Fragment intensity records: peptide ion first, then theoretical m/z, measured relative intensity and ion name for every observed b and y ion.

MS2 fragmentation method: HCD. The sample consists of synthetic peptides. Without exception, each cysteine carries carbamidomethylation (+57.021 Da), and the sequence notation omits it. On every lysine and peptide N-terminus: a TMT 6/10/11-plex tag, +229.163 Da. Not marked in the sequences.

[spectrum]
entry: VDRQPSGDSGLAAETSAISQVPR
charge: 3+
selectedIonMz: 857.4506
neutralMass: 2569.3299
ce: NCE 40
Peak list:
175.12; I=24 "y1"
272.17; I=45 "y2"
300.69; I=20 "b3++"
329.24; I=10 "b1"
364.72; I=8 "b4++"
371.24; I=11 "y3"
413.24; I=2 "b5++"
444.27; I=29 "b2"
456.76; I=4 "b6++"
485.27; I=4 "b7++"
499.30; I=11 "y4"
542.78; I=100 "b8++"
544.29; I=1 "y10++"
586.33; I=45 "y5"
600.37; I=15 "b3"
614.81; I=78 "b10++"
671.35; I=75 "b11++"
699.41; I=24 "y6"
706.87; I=74 "b12++"
742.39; I=37 "b13++"
770.45; I=25 "y7"
806.91; I=29 "b14++"
825.48; I=1 "b5"
857.48; I=70 "y8"
900.95; I=7 "b16++"
936.47; I=6 "b17++"
958.53; I=50 "y9"
993.01; I=2 "b18++"
1064.04; I=8 "y21++"
1084.56; I=19 "b8"
1087.57; I=29 "y10"
1121.56; I=2 "y22++"
1158.61; I=35 "y11"
1171.59; I=4 "b9"
1228.61; I=18 "b10"
1229.65; I=31 "y12"
1341.70; I=4 "b11"
1342.73; I=5 "y13"
1399.75; I=4 "y14"
1412.73; I=4 "b12"
1483.77; I=2 "b13"
1486.79; I=14 "y15"
1612.81; I=2 "b14"
1842.92; I=2 "y19"

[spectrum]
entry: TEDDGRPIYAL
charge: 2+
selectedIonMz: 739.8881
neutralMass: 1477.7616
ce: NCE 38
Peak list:
132.10; I=5 "y1"
203.14; I=10 "y2"
331.22; I=19 "b1"
366.20; I=7 "y3"
452.22; I=42 "b6++"
460.26; I=20 "b2"
500.75; I=3 "b7++"
557.29; I=12 "b8++"
575.29; I=51 "b3"
576.34; I=10 "y5"
638.82; I=18 "b9++"
674.34; I=16 "b10++"
690.31; I=90 "b4"
732.44; I=2 "y6"
747.34; I=13 "b5"
789.46; I=100 "y7"
903.44; I=4 "b6"
904.49; I=34 "y8"
1019.52; I=7 "y9"
1148.56; I=8 "y10"

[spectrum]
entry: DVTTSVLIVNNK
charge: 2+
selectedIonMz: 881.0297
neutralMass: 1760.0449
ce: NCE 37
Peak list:
345.20; I=100 "b1"
376.28; I=38 "y1"
444.27; I=49 "b2"
490.32; I=37 "y2"
545.31; I=43 "b3"
604.36; I=76 "y3"
646.36; I=30 "b4"
659.40; I=2 "y10++"
703.43; I=69 "y4"
733.39; I=66 "b5"
816.51; I=39 "y5"
832.46; I=74 "b6"
929.60; I=42 "y6"
945.55; I=98 "b7"
1028.67; I=12 "y7"
1058.63; I=47 "b8"
1115.70; I=16 "y8"
1157.70; I=17 "b9"
1216.75; I=13 "y9"
1271.74; I=5 "b10"
1317.79; I=15 "y10"
1385.78; I=2 "b11"
1416.86; I=6 "y11"

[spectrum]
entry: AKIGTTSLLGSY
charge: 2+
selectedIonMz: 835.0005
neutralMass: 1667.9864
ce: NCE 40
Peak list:
182.08; I=19 "y1"
269.11; I=10 "y2"
301.21; I=6 "b1"
326.13; I=2 "y3"
515.84; I=42 "b6++"
559.35; I=100 "b7++"
615.89; I=25 "b8++"
658.47; I=10 "b2"
672.44; I=6 "b9++"
700.95; I=4 "b10++"
771.55; I=4 "b3"
828.57; I=3 "b4"
929.62; I=2 "b5"
1030.67; I=3 "b6"
1117.70; I=5 "b7"
1230.78; I=1 "b8"

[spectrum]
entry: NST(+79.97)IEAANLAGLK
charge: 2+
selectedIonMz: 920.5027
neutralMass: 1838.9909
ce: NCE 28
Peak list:
344.21; I=33 "b1"
376.28; I=100 "y1"
431.25; I=32 "b2"
489.36; I=22 "y2"
546.38; I=64 "y3"
612.26; I=21 "b3"
617.42; I=43 "y4"
725.34; I=5 "b4"
730.50; I=19 "y5"
844.55; I=28 "y6"
915.58; I=38 "y7"
925.42; I=19 "b6"
986.62; I=43 "y8"
996.46; I=14 "b7"
1110.50; I=11 "b8"
1115.66; I=48 "y9"
1223.59; I=11 "b9"
1228.75; I=65 "y10"
1294.62; I=9 "b10"
1464.73; I=10 "b12"

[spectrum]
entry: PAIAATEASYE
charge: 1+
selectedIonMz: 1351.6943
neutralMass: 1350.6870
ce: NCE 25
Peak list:
398.26; I=33 "b2"
469.19; I=1 "y4"
511.34; I=78 "b3"
582.38; I=76 "b4"
653.42; I=75 "b5"
699.28; I=1 "y6"
754.47; I=51 "b6"
841.36; I=1 "y8"
883.51; I=89 "b7"
954.55; I=100 "b8"
1041.58; I=73 "b9"
1204.64; I=22 "b10"

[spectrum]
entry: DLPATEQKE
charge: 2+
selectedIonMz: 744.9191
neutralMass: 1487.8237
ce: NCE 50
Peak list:
345.20; I=100 "b1"
458.28; I=12 "b2"
505.32; I=4 "y2"
555.33; I=4 "b3"
626.37; I=3 "b4"
633.38; I=2 "y3"